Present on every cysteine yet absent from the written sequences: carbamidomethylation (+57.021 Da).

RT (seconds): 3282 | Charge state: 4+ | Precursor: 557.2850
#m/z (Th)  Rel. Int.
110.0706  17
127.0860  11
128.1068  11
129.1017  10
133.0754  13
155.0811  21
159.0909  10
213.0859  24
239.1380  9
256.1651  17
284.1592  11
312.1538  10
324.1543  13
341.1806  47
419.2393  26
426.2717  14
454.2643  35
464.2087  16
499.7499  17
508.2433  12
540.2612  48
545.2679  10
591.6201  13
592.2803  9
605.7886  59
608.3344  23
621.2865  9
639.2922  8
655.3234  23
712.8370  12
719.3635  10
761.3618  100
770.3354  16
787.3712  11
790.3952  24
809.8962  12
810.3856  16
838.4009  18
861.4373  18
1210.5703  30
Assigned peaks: 419.2393 is y3, 719.3635 is y5, 790.3952 is y6, 861.4373 is y7, 499.7499 is y8 2+, 1210.5703 is y10, 605.7886 is y10 2+, 655.3234 is y11 2+, 712.8370 is y12 2+, 761.3618 is y13 2+, 809.8962 is y14 2+, 540.2612 is y14 3+, 838.4009 is y15 2+, 591.6201 is y16 3+, 284.1592 is b2, 341.1806 is b3, 454.2643 is b4, 608.3344 is b6, 324.1543 is b3-NH3, 256.1651 is a2, 426.2717 is a4, 127.0860 is int(PG-CO), 155.0811 is int(PG), 213.0859 is int(PD), 312.1538 is int(PDV), 464.2087 is int(PGPPD), 621.2865 is int(PPDVPD), 110.0706 is imm H
Candidate peptides:
* (ac)-QLGLPGPPDVPDHAAYHPFR [0.99]
Formula: C103H148N28O28 | Error: +4.1 ppm | Bond coverage: 14 of 19

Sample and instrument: Derived from Homo sapiens. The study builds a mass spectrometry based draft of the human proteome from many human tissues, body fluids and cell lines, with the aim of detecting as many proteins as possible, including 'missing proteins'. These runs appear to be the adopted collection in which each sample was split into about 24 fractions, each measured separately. Digestion: trypsin. Ion dissociation was performed by HCD.